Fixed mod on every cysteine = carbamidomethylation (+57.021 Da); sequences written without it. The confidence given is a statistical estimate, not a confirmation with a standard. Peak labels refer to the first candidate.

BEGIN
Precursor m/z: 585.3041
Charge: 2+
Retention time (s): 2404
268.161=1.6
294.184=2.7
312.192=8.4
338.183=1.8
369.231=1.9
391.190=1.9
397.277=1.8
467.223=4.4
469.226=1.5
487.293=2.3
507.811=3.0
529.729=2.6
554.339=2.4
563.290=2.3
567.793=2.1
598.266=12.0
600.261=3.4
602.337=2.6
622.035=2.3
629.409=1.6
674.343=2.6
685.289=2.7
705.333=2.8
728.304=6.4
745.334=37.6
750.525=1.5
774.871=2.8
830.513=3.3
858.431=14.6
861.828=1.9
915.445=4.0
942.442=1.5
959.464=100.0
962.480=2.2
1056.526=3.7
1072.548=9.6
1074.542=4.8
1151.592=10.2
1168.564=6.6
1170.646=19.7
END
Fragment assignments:
y2+ +YR 338.183
y3+ +E 467.223
y4+ +M 598.266
y5+ +F 745.334
y7+ +TI 959.464
y8+ +I 1072.548
b3+ +PIT 312.192
y5-NH3+ 728.304
y7-NH3+ 942.442
b3-H2O+ 294.184
b5-H2O+ 554.339
Proposed peptide: PITIFMEYR [almost certain, 99%]
PTMs: none | Molecular formula: C55H84N12O14S | Mass error: -1.2 ppm | Intensity explained: 62% | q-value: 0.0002 | Protein match: Integrin alpha-V (ITGAV, P06756) | Cleavage: one end was not made by the enzyme

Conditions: The sample analysed here came from Homo sapiens. The digesting enzyme was trypsin. Analysis was carried out on maXis.